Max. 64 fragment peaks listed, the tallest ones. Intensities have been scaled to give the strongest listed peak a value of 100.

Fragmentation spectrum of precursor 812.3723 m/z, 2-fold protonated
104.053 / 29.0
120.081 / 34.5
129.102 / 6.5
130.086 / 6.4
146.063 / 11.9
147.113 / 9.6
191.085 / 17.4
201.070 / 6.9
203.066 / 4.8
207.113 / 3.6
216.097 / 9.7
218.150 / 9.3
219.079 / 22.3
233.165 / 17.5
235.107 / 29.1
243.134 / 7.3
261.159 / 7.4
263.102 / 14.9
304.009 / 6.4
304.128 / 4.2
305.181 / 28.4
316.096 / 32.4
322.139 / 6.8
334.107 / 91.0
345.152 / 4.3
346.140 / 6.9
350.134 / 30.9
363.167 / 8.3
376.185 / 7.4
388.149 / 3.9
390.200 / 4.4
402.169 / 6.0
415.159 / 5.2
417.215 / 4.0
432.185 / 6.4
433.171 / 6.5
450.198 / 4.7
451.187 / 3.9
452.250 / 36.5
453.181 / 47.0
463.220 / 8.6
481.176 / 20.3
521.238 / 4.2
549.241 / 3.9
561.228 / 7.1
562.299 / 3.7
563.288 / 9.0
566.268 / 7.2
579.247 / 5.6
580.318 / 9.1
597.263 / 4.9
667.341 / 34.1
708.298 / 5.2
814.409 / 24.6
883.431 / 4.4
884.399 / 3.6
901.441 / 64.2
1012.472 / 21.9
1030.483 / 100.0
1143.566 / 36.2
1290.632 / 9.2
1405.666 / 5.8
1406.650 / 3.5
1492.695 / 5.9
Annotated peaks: y(1) +K (147.11) | y(2) +A (218.15) | y(3) +S (305.18) | y(4) +F (452.25) | y(6) +SQ (667.34) | y(7) +F (814.41) | y(8) +S (901.44) | y(9) +E (1030.48) | y(10) +I (1143.57) | y(11) +F (1290.63) | y(12) +D (1405.67) | y(13) +S (1492.70) | b(2) +MS (219.08) | b(3) +D (334.11) | b(4) +F (481.18) | y(1)-H2O (129.10) | y(1)-NH3 (130.09) | y(5)-H2O (562.30) | y(5)-NH3 (563.29) | y(8)-H2O (883.43) | y(9)-H2O (1012.47) | b(2)-H2O (201.07) | b(3)-H2O (316.10) | a(2) (191.09) | a(4) (453.18) | int(SD) (203.07) | int(SF-CO) (207.11) | int(SQ) (216.10) | int(FI-CO) (233.17) | int(SF) (235.11) | int(IE) (243.13) | int(FI) (261.16) | int(DF) (263.10) | int(SFS-H2O) (304.13) | int(SFS) (322.14) | int(SDF) (350.13) | int(FSQ) (363.17) | int(DFI) (376.19) | int(FIE) (390.20) | int(SFSQ) (450.20) | int(SDFI) (463.22) | imm. M (104.05) | imm. F (120.08)
Call: MSDFIESFSQFSAK
Estimated confidence: 99%
Mods: none
Calculated monoisotopic mass: 1622.7287 Da
Share of listed intensity explained: 88%
Measured neutral mass: 1622.730 Da
Residues whose order the peaks leave open: S9-Q10

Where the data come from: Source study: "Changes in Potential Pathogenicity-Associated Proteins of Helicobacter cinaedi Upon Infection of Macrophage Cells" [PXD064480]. The sample is from Helicobacter cinaedi CCUG 18818 = ATCC BAA-847. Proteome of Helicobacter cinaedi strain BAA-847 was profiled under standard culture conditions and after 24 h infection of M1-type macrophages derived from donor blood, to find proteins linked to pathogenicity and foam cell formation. Bacterial cells lysed in SDS/urea, reduced with DTT, alkylated with iodoacetamide, trypsin digested, StageTip desalted; nanoLC on 50 cm C18 column, Q Exactive HF-X DDA top-15 HCD; Mascot and X! Tandem search. Recorded for this sample: strain: ATCC BAA-847. Protein cleavage by trypsin.